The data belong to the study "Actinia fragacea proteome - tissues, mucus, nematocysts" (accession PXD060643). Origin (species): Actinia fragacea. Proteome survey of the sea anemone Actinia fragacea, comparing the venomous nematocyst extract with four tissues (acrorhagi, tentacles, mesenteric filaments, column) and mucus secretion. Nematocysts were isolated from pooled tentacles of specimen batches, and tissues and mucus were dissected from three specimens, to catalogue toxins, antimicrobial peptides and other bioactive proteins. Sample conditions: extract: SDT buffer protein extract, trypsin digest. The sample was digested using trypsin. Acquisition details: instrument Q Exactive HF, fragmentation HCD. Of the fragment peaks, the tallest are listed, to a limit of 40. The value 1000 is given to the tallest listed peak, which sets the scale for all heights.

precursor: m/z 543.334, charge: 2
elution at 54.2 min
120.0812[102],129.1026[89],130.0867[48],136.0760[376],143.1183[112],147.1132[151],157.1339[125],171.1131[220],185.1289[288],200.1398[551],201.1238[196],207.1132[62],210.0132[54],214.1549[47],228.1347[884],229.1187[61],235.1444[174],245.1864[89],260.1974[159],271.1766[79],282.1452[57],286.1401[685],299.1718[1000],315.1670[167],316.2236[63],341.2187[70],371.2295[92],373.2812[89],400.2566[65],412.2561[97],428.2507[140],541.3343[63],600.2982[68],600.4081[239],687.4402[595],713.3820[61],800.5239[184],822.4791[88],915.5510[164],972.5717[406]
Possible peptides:
* LGDLSGGLILK | 0.99
Mods: none; Molecular formula: C49H88N12O15; Monoisotopic mass: 1084.6492 Da; Cleavage: one end was not made by the enzyme; Residues the ladder does not order: none
Fragment assignments:
120.0812[102] unknown,129.1026[89] y1-H2O,130.0867[48] y1-NH3,136.0760[376] unknown,143.1183[112] a2,147.1132[151] y1,157.1339[125] unknown,171.1131[220] b2,185.1289[288] unknown,200.1398[551] unknown,201.1238[196] unknown,207.1132[62] unknown,210.0132[54] unknown,214.1549[47] unknown,228.1347[884] int. GGL,229.1187[61] unknown,235.1444[174] unknown,245.1864[89] unknown,260.1974[159] y2,271.1766[79] unknown,282.1452[57] unknown,286.1401[685] b3,299.1718[1000] unknown,315.1670[167] int. LSGG,316.2236[63] unknown,341.2187[70] int. GGLI,371.2295[92] unknown,373.2812[89] y3,400.2566[65] unknown,412.2561[97] unknown,428.2507[140] unknown,541.3343[63] unknown,600.2982[68] b7,600.4081[239] y6,687.4402[595] y7,713.3820[61] b8,800.5239[184] y8,822.4791[88] unknown,915.5510[164] y9,972.5717[406] y10